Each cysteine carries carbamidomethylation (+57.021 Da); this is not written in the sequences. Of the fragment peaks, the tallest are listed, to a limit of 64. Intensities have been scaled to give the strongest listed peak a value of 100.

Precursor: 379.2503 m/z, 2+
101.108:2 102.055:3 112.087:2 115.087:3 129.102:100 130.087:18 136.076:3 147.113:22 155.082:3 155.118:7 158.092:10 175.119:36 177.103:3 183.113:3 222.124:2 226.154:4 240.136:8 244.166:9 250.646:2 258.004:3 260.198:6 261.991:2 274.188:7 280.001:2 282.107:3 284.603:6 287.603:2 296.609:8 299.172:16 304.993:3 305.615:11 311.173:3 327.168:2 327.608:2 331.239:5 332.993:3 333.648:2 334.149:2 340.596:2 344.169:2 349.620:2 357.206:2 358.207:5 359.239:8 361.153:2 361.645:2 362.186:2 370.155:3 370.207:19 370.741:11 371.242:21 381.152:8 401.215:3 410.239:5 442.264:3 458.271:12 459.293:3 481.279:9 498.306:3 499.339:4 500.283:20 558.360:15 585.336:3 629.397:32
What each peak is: 147.113 -> y1 +K | 260.198 -> y2 +L | 331.239 -> y3 +A | 459.293 -> y4 +Q | 558.360 -> y5 +V | 629.397 -> y6 +A | 498.306 -> b5 | 129.102 -> y1-H2O | 130.087 -> y1-NH3 | 442.264 -> y4-NH3 | 183.113 -> b2-NH3 | 410.239 -> b4-NH3 | 481.279 -> b5-NH3 | 101.108 -> a1 | 370.741 -> parent-NH3++ | 299.172 -> internal AVQ | 370.207 -> internal AVQA
ID: KAVQALK
Estimated confidence: high
Calculated mass: 756.4858 Da | Explained intensity: 51% | Backbone bonds with an ion: 6 of 6 | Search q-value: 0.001 | Precursor neutral mass: 756.486 Da | Order not shown by the fragments: none

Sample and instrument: The proteins were cleaved with trypsin. Spectrometer: Q Exactive.